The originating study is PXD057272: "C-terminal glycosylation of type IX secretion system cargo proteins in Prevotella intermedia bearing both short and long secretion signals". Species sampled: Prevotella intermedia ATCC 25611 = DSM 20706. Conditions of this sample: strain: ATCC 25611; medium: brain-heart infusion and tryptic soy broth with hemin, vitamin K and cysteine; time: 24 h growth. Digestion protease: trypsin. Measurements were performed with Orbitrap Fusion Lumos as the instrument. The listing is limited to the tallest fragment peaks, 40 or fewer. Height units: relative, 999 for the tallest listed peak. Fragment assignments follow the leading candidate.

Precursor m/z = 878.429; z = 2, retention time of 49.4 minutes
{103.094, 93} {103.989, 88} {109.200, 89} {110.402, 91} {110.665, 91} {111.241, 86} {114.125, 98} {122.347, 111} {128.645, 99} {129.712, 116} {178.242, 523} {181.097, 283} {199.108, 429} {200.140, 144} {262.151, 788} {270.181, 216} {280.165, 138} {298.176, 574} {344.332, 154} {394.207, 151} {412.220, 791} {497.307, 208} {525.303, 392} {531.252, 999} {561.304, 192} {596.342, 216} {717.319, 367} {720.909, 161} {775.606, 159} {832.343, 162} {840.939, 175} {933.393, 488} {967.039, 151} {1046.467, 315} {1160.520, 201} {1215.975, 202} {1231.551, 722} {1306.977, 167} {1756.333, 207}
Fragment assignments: 262.151 is y2 +SR; 531.252 is y5 +GPD; 717.319 is y7 +AD; 832.343 is y8 +D; 933.393 is y9 +T; 1046.467 is y10 +I; 1160.520 is y11 +N; 1231.551 is y12 +A; 199.108 is b2 +[+42.0106]-VG; 298.176 is b3 +V; 412.220 is b4 +N; 525.303 is b5 +I; 596.342 is b6 +A; 181.097 is b2-18; 280.165 is b3-18; 394.207 is b4-18; 270.181 is a3; 497.307 is a5
Candidates: {"[+42.0106]-VGVNIANITDADGPDSR": "90%"}
Modifications: acetylation on the N-terminus; Calculated monoisotopic mass: 1754.8435 Da; Intensity explained: 70%; Backbone bonds with an ion: 11 of 16; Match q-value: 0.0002; Protein match: Outer membrane protein beta-barrel domain-containing protein (CTM62_11425, A0A2D3L9X3); Position in protein: 32-48; Protein's organism: Prevotella intermedia; Observed mass: 1754.843 Da; Order not shown by the fragments: V1-G2, A11-D12, G13-D15, S16-R17